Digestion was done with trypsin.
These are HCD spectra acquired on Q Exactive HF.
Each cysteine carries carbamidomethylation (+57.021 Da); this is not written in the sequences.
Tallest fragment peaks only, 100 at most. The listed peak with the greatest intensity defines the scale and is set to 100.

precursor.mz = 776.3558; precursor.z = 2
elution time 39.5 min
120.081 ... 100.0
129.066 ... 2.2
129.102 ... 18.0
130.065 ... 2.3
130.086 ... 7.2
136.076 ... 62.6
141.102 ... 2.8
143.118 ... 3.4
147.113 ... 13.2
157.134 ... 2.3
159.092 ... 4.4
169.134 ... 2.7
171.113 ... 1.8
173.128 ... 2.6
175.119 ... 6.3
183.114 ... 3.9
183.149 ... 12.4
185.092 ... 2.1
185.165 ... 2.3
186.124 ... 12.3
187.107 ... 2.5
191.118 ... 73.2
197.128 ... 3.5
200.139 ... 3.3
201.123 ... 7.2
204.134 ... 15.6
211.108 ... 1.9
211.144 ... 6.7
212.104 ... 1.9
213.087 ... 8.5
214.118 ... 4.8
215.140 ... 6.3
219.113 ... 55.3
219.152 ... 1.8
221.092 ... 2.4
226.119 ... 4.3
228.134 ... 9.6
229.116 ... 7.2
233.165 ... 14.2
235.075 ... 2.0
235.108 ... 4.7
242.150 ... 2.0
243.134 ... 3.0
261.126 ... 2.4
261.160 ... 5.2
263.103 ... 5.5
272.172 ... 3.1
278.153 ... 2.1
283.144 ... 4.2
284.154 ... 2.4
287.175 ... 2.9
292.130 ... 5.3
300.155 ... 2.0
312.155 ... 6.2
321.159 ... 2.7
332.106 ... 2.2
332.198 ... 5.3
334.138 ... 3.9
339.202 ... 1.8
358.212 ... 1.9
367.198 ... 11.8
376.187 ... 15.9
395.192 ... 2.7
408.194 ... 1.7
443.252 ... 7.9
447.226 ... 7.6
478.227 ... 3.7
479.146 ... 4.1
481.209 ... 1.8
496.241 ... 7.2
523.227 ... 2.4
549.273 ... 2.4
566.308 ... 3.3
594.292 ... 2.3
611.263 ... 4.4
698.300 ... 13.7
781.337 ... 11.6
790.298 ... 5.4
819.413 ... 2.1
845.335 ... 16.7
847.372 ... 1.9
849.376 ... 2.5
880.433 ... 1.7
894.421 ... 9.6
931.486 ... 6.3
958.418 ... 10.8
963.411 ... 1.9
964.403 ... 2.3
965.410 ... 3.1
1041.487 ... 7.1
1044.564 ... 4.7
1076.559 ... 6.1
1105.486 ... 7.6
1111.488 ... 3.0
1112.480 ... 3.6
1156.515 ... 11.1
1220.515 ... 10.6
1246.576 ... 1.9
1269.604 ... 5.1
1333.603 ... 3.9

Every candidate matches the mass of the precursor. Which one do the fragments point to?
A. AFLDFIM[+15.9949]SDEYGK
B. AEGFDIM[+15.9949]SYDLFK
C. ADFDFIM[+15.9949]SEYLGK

A fits best. Per candidate, the matched b and y ions number 15 for A, 1 for B and 3 for C.

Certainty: 99%
Fragment ions:
imm(F) 120.081
y(1)-H2O 129.102
y(1)-NH3 130.086
imm(Y) 136.076
y(1) 147.113
y(2)-H2O 186.124
y(2)-NH3 187.107
a(2) 191.118
y(2) 204.134
b(2) 219.113
YG internal 221.092
FL-CO internal 233.165
M[+15.9949]S internal 235.075
DF-CO internal 235.108
IM[+15.9949] internal 261.126
FL internal 261.160
DF internal 263.103
SDE internal 332.106
b(3) 332.198
y(3) 367.198
FLD internal 376.187
FIM[+15.9949] internal 408.194
b(4) 447.226
y(4)-H2O 478.227
M[+15.9949]SDE internal 479.146
y(4) 496.241
b(5) 594.292
y(5) 611.263
y(6) 698.300
y(7)-CH4SO 781.337
y(7) 845.335
y(8)-CH4SO 894.421
y(8) 958.418
y(9)-CH4SO 1041.487
y(9) 1105.486
y(10)-CH4SO 1156.515
y(10) 1220.515
y(11)-CH4SO 1269.604
y(11) 1333.603